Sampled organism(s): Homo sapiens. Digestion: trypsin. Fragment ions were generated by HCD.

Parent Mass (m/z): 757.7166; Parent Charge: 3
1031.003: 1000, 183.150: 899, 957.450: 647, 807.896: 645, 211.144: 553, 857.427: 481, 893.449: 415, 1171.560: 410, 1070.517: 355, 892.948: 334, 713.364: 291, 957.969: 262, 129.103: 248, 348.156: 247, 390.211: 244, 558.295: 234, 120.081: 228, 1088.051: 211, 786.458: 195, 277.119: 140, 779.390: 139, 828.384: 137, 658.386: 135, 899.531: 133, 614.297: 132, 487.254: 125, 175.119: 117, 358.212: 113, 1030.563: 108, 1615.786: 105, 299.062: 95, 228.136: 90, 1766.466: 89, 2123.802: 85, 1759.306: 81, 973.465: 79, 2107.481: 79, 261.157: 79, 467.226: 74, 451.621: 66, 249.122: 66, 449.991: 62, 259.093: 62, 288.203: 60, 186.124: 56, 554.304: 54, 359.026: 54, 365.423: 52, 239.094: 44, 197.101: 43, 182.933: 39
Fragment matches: 175.119 (y1+), 467.226 (y3+), 614.297 (y4+), 713.364 (y5+), 828.384 (y6+), 957.450 (y7+), 1070.517 (y8+), 1171.560 (y9+), 779.390 (y14++), 807.896 (y15++), 857.427 (y16++), 892.948 (y17++), 1031.003 (y19++), 211.144 (b2+), 358.212 (b3+), 487.254 (b4+), 558.295 (b5+), 183.150 (a2+), 186.124 (int(GK)), 228.136 (int(AVG)), 249.122 (int(FE-CO)), 277.119 (int(FE)), 348.156 (int(FEA)), 120.081 (immonium F), 893.449 (y17++ 13C)
Putative peptide: PLFEAVGGSGGKTLEDVFYER
Posterior probability: 99%
Molecular formula: C103H155N25O33
Monoisotopic mass: 2270.1219 Da
Precursor error: +2.7 ppm
Bond coverage: 14 of 20
From protein: V-type proton ATPase subunit d 2 (ATP6V0D2, Q8N8Y2)
Residues: 276-296
Neutral mass: 2270.128 Da
Residues whose order the peaks leave open: P1-L2, G8-K12, Y19-E20